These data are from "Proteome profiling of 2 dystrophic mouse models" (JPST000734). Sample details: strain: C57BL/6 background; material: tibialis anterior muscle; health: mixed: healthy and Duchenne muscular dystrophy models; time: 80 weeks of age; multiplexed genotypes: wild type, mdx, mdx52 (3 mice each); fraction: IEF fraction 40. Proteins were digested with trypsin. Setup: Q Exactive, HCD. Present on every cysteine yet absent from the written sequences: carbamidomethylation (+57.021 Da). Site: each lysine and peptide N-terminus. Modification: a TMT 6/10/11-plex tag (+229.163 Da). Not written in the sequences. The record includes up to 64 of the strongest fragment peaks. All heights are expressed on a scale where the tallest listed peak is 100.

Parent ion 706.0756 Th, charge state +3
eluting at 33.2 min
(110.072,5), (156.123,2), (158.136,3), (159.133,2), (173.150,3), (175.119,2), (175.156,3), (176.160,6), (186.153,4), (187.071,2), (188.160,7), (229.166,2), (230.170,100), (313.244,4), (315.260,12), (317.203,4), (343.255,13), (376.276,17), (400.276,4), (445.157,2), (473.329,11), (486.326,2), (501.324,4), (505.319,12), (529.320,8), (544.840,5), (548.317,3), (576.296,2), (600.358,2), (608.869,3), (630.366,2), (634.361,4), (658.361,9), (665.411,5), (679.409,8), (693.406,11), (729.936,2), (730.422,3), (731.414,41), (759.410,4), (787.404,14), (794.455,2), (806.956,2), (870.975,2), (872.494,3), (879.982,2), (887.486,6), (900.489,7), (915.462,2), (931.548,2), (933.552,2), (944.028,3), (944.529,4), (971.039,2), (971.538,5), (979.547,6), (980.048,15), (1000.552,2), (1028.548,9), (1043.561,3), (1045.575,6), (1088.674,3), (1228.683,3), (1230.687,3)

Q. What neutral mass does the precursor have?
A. It comes to 2115.205 Da, via (m/z − 1.00728) × 3.

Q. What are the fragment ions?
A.
* 376.276 = y1 +K
* 505.319 = y2 +E
* 634.361 = y3 +E
* 731.414 = y4 +P
* 1088.674 = y5 +K
* 544.840 = y5^2+
* 608.869 = y6^2+ +Q
* 665.411 = y7^2+ +I
* 729.936 = y8^2+ +E
* 794.455 = y9^2+ +E
* 887.486 = y11^2+ +GE
* 343.255 = b1 +I
* 400.276 = b2 +G
* 529.320 = b3 +E
* 658.361 = b4 +E
* 787.404 = b5 +E
* 900.489 = b6 +I
* 1028.548 = b7 +Q
* 693.406 = b8^2+ +K
* 870.975 = b11^2+ +PEE
* 600.358 = y6-NH3^2+
* 315.260 = a1
* 501.324 = a3
* 630.366 = a4
* 759.410 = a5
* 872.494 = a6
* 1000.552 = a7
* 187.071 = internal-GE
* 445.157 = internal-GEEE
* 486.326 = internal-QK
* 230.170 = whole tag

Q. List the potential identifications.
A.
* IGEEEIQKPEEK, very strong

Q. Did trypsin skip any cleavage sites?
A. There are none.

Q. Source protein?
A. Splicing factor 3A subunit 1 (Sf3a1, Q8K4Z5), residues 486 to 497.

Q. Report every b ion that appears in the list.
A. b1, b2, b3, b4, b5, b6, b7, b8 and b11.

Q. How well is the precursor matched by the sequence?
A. The error is +0.8 ppm relative to the theoretical m/z of 706.0750.